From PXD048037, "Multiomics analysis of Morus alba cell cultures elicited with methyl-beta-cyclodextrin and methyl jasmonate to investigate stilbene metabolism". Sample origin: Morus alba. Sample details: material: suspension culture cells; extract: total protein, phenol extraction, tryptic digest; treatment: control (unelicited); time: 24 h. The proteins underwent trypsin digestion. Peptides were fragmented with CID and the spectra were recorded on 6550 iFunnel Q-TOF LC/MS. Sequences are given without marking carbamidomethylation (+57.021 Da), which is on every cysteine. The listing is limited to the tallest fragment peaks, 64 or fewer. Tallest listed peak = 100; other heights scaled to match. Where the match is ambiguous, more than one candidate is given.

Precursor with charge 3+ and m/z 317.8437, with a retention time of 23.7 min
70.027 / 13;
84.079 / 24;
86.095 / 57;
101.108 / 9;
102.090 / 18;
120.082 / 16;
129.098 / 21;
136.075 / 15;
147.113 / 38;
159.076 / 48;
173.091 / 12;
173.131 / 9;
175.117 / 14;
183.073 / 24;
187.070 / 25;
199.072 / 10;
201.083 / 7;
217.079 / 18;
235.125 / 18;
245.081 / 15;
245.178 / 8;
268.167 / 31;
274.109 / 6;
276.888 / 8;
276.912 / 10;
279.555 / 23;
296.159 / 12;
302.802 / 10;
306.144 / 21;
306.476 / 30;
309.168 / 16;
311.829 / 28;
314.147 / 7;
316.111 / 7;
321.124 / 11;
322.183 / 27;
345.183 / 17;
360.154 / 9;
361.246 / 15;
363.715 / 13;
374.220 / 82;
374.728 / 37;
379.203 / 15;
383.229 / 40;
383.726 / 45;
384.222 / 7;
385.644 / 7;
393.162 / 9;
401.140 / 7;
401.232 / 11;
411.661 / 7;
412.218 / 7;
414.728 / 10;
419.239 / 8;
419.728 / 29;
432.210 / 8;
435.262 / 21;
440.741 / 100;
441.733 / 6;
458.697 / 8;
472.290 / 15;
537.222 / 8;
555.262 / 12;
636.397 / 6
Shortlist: {"ADEFTLKK": "95%"}
Explained intensity: 37% | Backbone bonds with an ion: 5 of 7 | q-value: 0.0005 | Neutral mass: 950.509 Da | Order taken from the database: T5-K7
Assigned peaks: 147.113 [y1+] | 245.178 [y4++] | 636.397 [y5+] | 383.229 [y6++] | 440.741 [y7++] | 187.070 [b2+] | 316.111 [b3+] | 374.220 [y6-H2O++] | 159.076 [a2+] | 84.079 [K-NH3 immonium] | 86.095 [L/I immonium] | 101.108 [K immonium] | 120.082 [F immonium]